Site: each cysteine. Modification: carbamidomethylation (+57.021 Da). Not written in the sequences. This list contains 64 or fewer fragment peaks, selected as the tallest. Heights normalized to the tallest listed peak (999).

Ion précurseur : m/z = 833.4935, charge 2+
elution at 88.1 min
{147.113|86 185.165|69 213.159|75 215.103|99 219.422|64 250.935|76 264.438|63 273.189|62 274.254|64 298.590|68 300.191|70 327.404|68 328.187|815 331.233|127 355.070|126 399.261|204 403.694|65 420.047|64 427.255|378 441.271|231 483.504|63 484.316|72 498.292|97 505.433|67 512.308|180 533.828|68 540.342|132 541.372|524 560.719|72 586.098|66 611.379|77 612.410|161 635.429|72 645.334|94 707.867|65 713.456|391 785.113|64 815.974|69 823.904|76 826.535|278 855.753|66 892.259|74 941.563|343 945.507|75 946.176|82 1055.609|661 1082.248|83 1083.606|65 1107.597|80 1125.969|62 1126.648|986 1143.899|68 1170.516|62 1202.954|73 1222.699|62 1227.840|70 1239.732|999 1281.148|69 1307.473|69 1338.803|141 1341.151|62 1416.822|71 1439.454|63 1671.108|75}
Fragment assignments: 147.113 = y1, 185.165 = internal-LV-CO, 213.159 = internal-LV, 215.103 = b2, 300.191 = a3, 328.187 = b3, 331.233 = y3, 399.261 = a4, 427.255 = b4, 441.271 = internal-DLVL, 540.342 = b5, 541.372 = y5, 611.379 = b6, 612.410 = y6, 713.456 = y7, 826.535 = y8, 941.563 = y9, 1055.609 = y10, 1107.597 = b11-H2O, 1126.648 = y11, 1222.699 = y12-NH3, 1239.732 = y12, 1338.803 = y13
Shortlist:
* VDLVLANDITAPIAIK	0.99
Mass error: +0.7 ppm
Bonds covered: 12 of 15
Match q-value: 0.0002
Protein match: 3-isopropylmalate dehydratase large subunit (leuC, A0A916KMC5)
Location: 27-42
Taxon: Dehalococcoides mccartyi
Neutral mass: 1664.972 Da
Order not shown by the fragments: V1-D2, P12-I13, A14-I15

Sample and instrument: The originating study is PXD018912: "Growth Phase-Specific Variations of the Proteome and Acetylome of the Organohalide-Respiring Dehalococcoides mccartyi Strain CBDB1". The specimen is from Dehalococcoides mccartyi CBDB1. Urea lysis with freeze/thaw and sonication, DTT/IAA, trypsin digestion, C18 desalting; acetyl-lysine peptides enriched with PTMScan antibody beads; nanoLC C18 100 min gradient, Orbitrap Fusion or Q Exactive HF, HCD data-dependent acquisition. The sample: strain: CBDB1; material: cells; medium: carbonate-buffered synthetic medium with acetate, hydrogen and 1,2,3-trichlorobenzene. Proteolytic enzyme: trypsin.